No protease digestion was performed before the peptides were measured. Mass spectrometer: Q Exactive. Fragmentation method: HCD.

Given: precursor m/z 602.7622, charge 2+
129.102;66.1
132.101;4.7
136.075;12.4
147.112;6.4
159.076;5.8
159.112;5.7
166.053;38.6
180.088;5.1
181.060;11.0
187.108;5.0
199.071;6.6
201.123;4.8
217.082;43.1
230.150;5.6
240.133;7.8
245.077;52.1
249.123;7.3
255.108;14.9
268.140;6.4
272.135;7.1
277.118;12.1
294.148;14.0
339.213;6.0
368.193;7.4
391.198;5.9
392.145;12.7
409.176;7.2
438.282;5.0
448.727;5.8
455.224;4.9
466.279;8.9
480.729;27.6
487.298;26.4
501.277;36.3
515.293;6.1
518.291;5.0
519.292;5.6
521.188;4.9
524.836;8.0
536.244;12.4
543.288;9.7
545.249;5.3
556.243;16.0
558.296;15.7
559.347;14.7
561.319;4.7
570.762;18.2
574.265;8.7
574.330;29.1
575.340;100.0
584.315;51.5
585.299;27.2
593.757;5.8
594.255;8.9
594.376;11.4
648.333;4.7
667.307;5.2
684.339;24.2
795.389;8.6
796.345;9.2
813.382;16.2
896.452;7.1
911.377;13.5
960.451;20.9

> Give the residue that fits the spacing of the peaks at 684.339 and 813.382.
The step is 129.043; glutamate (E) has residue mass 129.043 and matches it.

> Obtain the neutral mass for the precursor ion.
It is 1203.510 Da, since (m/z − 1.00728) × 2 gives that value.

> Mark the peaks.
245.077 = b2 | 217.082 = a2 | 166.053 = y1 | 480.729 = y7++ | 684.339 = y5 | 960.451 = y7 | 570.762 = parent-CH4SO++ | 813.382 = y6 | 556.243 = y4 | 294.148 = y2 | 911.377 = b7 | 392.145 = b3 | 536.244 = y8-H2O++ | 277.118 = y2-NH3 | 796.345 = b6 | 594.255 = parent-NH3++ | 409.176 = y3 | 896.452 = y7-CH4SO | 391.198 = int. KFD | 448.727 = y7-CH4SO++ | 593.757 = parent-H2O++ | 519.292 = int. KFDK | 230.150 = y2-CH4SO | 545.249 = y8++ | 667.307 = y5-NH3 | 521.188 = b4

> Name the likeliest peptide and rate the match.
DEFEKFDKM[+15.9949]
Assignment confidence: high, 99%